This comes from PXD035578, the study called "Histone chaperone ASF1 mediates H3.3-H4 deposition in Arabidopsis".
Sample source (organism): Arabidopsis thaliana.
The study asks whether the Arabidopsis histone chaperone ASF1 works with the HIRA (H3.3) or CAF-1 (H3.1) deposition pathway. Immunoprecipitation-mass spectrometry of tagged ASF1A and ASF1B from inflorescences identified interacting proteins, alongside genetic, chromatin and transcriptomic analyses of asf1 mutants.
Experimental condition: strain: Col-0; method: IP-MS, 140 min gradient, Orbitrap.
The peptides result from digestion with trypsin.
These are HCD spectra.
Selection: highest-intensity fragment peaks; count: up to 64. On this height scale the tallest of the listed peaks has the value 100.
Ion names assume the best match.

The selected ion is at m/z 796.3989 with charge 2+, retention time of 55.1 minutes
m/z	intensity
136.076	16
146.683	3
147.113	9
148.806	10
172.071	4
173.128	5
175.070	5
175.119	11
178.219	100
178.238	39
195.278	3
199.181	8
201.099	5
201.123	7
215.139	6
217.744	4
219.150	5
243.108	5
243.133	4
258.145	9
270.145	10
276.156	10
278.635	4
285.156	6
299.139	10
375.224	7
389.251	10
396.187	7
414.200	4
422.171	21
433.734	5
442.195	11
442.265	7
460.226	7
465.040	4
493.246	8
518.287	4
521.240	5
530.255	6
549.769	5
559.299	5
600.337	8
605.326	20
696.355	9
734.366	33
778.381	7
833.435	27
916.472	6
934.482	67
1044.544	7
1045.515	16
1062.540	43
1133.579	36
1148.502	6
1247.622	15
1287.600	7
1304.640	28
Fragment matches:
- 172.071: internal GN
- 173.128: internal SL-CO
- 175.070: b2+
- 175.119: y1+
- 201.123: internal SL
- 215.139: internal TL
- 243.108: internal GNA
- 258.145: internal SLG
- 270.145: b3-H2O+
- 285.156: internal LGN
- 389.251: y3+
- 442.195: b5-NH3+
- 518.287: y4+
- 530.255: b6+
- 605.326: y5+
- 734.366: y6+
- 833.435: y7+
- 916.472: y8-H2O+
- 934.482: y8+
- 1045.515: y9-NH3+
- 1062.540: y9+
- 1133.579: y10+
- 1247.622: y11+
- 1304.640: y12+
Suggested sequence: SSLGNAQTVESETLR (confidence 99%)
PTMs: none
Elemental formula: C64H110N20O27
Share of listed intensity explained: 52%
Backbone bonds with an ion: 12 of 14
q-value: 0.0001
Observed mass: 1590.783 Da
Stretches of unproven order: T13-L14